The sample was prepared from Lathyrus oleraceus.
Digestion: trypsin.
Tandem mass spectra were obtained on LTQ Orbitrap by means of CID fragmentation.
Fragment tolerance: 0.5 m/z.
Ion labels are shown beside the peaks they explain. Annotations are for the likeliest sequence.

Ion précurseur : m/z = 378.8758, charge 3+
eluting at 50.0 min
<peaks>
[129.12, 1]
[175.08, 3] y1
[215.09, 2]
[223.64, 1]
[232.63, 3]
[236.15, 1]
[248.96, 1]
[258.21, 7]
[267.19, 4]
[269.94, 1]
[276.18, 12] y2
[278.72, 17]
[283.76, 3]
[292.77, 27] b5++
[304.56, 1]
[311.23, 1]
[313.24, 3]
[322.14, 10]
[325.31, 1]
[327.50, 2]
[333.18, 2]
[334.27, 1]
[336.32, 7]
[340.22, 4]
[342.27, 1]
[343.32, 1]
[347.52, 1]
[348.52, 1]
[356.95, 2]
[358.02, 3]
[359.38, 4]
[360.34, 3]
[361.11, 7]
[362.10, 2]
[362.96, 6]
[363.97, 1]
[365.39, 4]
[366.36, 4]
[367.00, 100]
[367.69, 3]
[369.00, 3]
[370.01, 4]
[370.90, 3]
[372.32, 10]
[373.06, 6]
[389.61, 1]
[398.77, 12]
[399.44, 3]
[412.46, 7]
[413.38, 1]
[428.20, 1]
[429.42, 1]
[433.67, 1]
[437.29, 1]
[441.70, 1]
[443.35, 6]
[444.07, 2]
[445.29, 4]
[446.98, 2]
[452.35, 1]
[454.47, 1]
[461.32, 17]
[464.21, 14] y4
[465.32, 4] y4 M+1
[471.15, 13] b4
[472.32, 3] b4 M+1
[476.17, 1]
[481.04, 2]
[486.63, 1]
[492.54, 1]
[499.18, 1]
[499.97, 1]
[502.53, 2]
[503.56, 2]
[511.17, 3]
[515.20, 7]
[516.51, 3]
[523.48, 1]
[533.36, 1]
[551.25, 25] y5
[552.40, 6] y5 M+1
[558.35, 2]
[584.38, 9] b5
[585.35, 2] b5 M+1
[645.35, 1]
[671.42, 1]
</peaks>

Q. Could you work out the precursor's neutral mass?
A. With 1.00728 as the proton mass, (m/z − 1.00728) × 3 = 1133.606 Da.

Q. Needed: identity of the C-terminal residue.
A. Arginine, written R.

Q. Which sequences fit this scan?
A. LKNDISSTTR 0.99